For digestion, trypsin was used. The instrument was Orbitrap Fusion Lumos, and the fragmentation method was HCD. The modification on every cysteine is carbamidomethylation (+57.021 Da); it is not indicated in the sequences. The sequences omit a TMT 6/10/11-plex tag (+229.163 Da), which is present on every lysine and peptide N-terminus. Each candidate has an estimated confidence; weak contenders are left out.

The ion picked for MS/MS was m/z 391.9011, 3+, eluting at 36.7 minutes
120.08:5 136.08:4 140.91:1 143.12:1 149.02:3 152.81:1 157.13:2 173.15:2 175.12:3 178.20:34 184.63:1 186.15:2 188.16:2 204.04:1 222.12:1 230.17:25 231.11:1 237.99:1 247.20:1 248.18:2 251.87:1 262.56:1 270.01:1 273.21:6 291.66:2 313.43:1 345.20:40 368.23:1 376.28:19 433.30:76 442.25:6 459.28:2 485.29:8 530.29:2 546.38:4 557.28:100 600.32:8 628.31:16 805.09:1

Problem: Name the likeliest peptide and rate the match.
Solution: DPDAIGK
Confidence in the match: 0.98
Other possibilities: none found

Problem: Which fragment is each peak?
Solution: y(1) +K at 376.28, y(2) +G at 433.30, y(3) +I at 546.38, b(1) +D at 345.20, b(2) +P at 442.25, b(3) +D at 557.28, b(4) +A at 628.31, a(4) at 600.32, whole tag at 230.17